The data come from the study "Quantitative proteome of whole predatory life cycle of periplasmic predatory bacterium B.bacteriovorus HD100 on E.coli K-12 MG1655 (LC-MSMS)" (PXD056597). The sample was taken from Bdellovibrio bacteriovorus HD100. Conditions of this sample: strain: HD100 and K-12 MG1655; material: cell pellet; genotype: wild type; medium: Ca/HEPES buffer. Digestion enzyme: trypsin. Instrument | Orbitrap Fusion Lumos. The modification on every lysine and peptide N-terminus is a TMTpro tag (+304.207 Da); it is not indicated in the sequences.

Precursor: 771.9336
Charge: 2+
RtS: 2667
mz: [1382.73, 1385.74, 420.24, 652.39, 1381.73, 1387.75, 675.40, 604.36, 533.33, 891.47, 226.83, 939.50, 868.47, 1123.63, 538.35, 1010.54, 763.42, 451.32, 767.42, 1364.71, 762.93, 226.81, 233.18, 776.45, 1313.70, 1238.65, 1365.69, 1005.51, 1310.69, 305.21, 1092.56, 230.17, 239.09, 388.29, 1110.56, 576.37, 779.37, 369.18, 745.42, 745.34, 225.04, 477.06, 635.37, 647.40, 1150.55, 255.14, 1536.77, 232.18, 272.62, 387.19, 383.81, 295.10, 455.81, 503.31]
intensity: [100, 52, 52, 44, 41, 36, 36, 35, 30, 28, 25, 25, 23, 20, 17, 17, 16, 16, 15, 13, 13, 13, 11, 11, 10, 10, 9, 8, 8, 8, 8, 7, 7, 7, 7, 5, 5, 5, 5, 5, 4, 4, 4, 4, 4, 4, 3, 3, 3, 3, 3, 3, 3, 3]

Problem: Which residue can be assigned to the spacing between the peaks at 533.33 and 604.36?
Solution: gap=71.03; residue=alanine (A); residue mass=71.04

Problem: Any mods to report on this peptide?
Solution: No, none.

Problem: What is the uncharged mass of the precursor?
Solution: By the relation M = (m/z − 1.00728) × 2, M is 1541.853 Da.

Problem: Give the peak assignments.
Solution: [(305.21, "whole tag"), (420.24, "b1"), (451.32, "y1"), (533.33, "b2"), (538.35, "y2"), (576.37, "a3"), (604.36, "b3"), (635.37, "y3-NH3"), (647.40, "a4"), (652.39, "y3"), (675.40, "b4"), (762.93, "p-H2O++"), (763.42, "p-NH3++"), (767.42, "y4"), (776.45, "b5"), (868.47, "y5"), (891.47, "b6"), (939.50, "y6"), (1005.51, "b7"), (1010.54, "y7"), (1092.56, "b8"), (1123.63, "y8")]

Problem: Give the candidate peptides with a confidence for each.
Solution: DLAATDNSK
Probability correct: 0.99

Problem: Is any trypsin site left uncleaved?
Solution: Missed cleavages: none.

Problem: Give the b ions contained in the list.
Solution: b1, b2, b3, b4, b5, b6, b7 and b8.